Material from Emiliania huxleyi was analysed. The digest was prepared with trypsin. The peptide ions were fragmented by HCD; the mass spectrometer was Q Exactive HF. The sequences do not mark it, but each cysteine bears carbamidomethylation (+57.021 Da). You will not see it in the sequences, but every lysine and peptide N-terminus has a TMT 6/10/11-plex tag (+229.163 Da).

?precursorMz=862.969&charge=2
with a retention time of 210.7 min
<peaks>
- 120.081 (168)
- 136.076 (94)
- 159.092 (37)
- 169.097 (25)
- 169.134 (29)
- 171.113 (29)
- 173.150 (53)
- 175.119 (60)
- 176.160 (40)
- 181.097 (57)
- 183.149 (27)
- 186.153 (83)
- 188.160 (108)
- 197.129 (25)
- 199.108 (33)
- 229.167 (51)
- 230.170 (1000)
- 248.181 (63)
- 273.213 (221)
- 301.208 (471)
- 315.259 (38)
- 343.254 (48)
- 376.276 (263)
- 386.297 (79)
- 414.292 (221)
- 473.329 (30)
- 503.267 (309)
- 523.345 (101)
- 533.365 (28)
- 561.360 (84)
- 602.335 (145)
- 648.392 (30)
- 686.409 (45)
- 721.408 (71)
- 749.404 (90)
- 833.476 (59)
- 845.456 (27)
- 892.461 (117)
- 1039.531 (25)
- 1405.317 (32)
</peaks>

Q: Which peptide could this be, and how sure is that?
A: ALFSEDFYFK
Confidence: 99%
Competing matches: none close

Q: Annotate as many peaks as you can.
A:
m/z 376.276: y1
m/z 523.345: y2
m/z 686.409: y3
m/z 833.476: y4
m/z 301.208: b1
m/z 414.292: b2
m/z 561.360: b3
m/z 648.392: b4
m/z 892.461: b6
m/z 1039.531: b7
m/z 273.213: a1
m/z 386.297: a2
m/z 533.365: a3
m/z 120.081: F immonium
m/z 136.076: Y immonium
m/z 230.170: intact tag

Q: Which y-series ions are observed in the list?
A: y1, y2, y3 and y4.

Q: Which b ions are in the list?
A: b1, b2, b3, b4, b6 and b7.

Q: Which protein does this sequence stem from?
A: Phospholipase B-like (EHUX00137_LOCUS28662, A0A7S3SXJ2), residues 82 to 91.

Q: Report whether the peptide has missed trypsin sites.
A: It has none.